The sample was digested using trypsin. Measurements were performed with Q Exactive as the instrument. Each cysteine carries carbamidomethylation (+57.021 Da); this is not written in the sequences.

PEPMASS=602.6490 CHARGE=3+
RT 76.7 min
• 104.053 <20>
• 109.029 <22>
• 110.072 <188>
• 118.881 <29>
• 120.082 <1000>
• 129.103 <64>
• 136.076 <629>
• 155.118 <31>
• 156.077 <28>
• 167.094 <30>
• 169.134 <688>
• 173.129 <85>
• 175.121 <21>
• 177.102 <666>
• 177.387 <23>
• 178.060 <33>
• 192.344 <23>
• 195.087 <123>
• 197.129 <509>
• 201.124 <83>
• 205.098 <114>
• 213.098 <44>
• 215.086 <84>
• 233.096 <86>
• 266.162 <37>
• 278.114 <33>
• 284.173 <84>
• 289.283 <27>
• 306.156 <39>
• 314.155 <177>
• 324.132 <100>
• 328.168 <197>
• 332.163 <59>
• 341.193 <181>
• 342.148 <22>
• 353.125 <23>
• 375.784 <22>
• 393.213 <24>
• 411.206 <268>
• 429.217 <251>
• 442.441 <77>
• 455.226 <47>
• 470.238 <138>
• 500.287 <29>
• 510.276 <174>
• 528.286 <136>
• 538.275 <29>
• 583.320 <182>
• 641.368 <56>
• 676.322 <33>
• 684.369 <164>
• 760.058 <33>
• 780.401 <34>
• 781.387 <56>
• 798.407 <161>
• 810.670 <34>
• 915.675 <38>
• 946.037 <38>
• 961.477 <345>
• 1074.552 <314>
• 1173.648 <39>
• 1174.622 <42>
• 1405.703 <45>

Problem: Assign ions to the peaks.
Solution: y2 = 284.173 | y3 = 341.193 | y4 = 470.238 | y5 = 583.320 | y6 = 684.369 | y7 = 798.407 | y8 = 961.477 | y9 = 1074.552 | y10 = 1173.648 | y12 = 1405.703 | b2 = 205.098 | y1-H2O = 129.103 | y2-H2O = 266.162 | y7-H2O = 780.401 | y7-NH3 = 781.387 | a2 = 177.102 | int GH-CO = 167.094 | int PV-CO = 169.134 | int TV-CO = 173.129 | int GH = 195.087 | int PV = 197.129 | int TV = 201.124 | int MT-H2O = 215.086 | int MT = 233.096 | int YN = 278.114 | int VMT-H2O = 314.155 | int EGH = 324.132 | int PVM = 328.168 | int VMT = 332.163 | int PVMT = 429.217 | int PVMTV = 528.286 | int PVMTVI = 641.368 | imm. M = 104.053 | imm. H = 110.072 | imm. F = 120.082 | imm. Y = 136.076

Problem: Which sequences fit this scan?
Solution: GFPVMTVIYNTLEGHK
Assignment confidence: near certain, 99%